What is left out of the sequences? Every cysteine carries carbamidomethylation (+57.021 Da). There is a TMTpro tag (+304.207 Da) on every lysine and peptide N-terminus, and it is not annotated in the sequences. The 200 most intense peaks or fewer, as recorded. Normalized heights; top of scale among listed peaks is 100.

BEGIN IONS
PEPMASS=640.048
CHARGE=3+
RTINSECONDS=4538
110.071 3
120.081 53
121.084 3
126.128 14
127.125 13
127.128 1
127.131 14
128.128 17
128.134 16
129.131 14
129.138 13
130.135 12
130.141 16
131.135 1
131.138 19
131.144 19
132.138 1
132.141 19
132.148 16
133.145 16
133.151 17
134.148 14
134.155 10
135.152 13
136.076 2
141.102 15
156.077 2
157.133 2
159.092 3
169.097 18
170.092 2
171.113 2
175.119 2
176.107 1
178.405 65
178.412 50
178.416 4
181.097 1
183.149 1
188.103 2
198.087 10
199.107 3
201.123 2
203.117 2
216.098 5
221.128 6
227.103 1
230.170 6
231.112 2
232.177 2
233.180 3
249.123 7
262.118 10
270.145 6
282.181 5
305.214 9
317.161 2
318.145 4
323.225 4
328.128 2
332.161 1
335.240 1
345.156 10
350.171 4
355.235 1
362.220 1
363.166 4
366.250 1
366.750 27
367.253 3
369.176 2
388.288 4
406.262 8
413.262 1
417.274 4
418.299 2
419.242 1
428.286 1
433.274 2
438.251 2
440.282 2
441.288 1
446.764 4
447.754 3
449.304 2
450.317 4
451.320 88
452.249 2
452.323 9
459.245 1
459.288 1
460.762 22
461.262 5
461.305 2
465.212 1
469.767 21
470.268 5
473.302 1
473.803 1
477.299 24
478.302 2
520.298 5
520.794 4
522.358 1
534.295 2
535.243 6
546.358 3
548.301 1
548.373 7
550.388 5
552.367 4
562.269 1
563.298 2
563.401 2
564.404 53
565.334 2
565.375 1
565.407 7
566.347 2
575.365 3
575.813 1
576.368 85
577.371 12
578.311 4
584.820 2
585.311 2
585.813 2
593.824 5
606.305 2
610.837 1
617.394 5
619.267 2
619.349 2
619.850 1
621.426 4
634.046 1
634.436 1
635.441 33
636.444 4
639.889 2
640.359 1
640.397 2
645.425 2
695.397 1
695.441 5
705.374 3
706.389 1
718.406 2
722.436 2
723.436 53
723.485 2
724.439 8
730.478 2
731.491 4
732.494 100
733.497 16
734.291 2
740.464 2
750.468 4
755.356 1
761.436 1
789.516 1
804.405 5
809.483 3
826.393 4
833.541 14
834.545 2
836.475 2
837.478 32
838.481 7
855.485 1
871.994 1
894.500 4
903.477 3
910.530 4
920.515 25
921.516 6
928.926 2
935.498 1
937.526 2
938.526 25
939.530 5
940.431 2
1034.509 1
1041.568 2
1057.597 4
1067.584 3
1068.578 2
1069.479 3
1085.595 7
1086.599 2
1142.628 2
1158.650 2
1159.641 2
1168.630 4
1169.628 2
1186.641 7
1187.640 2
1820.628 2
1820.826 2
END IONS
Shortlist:
- TAVFNTFTPAIK, probability 99%
Mods: only the fixed ones
Cleavages seen: 11 of 11
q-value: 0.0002
Protein: Rho guanine nucleotide exchange factor 10 (ARHGEF10, O15013)
Position in protein: 829-840
Neutral mass: 1917.122 Da
Specificity: one end was not made by the enzyme
Order not shown by the fragments: none
Assigned peaks:
120.08  imm. F
121.08  imm. F+i
126.13  tag reporter
127.13  tag reporter
127.13  tag reporter
127.13  tag reporter
128.13  tag reporter
128.13  tag reporter
129.13  tag reporter
129.14  tag reporter
130.14  tag reporter
130.14  tag reporter
131.14  tag reporter
131.14  tag reporter
131.14  tag reporter
132.14  tag reporter
132.14  tag reporter
132.15  tag reporter
133.15  tag reporter
133.15  tag reporter
134.15  tag reporter
134.16  tag reporter
135.15  tag reporter
141.10  int. PA-CO
169.10  int. PA
171.11  int. AV
181.10  int. TP-H2O
188.10  int. NT-CO
198.09  int. NT-H2O
199.11  int. TP
216.10  int. NT
221.13  int. TF-CO
231.11  int. TF-H2O
249.12  int. TF
262.12  int. FN
270.15  int. TPA
282.18  int. PAI
305.21  tag ion
332.16  int. TFT-H2O
345.16  int. FNT-H2O
350.17  int. TFT
363.17  int. FNT
366.75  y4²⁺
367.25  y4²⁺+i
406.26  b1
417.27  y5²⁺
449.30  a2
451.32  y1
452.32  y1+i
459.29  b2-H2O
477.30  b2
478.30  b2+i
548.37  a3
564.40  y2
565.41  y2+i
576.37  b3
577.37  b3+i
634.05  precursor-H2O³⁺
635.44  y3
636.44  y3+i
695.44  a4
723.44  b4
724.44  b4+i
732.49  y4
733.50  y4+i
809.48  a5
833.54  y5
834.55  y5+i
837.48  b5
838.48  b5+i
910.53  a6
920.52  b6-H2O
921.52  b6-H2O+i
938.53  b6
939.53  b6+i
1057.60  a7
1067.58  b7-H2O
1085.60  b7
1086.60  b7+i
1158.65  a8
1168.63  b8-H2O
1169.63  b8-H2O+i
1186.64  b8
1187.64  b8+i

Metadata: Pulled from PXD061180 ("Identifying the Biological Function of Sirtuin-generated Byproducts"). Species of origin: Homo sapiens. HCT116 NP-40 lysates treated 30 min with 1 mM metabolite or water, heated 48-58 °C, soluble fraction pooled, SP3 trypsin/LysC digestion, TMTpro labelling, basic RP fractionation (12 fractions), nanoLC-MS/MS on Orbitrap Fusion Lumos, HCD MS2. Conditions of this sample: strain: HCT116; material: cell lysate; extract: soluble fraction after 48-58 °C heat gradient; multiplexed treatments: water control, O-acetyl-ADP-ribose, ADP-ribose, nicotinamide, NAD, AMP (1 mM each). enzyme=trypsin. Data were collected with HCD fragmentation on Orbitrap Fusion Lumos.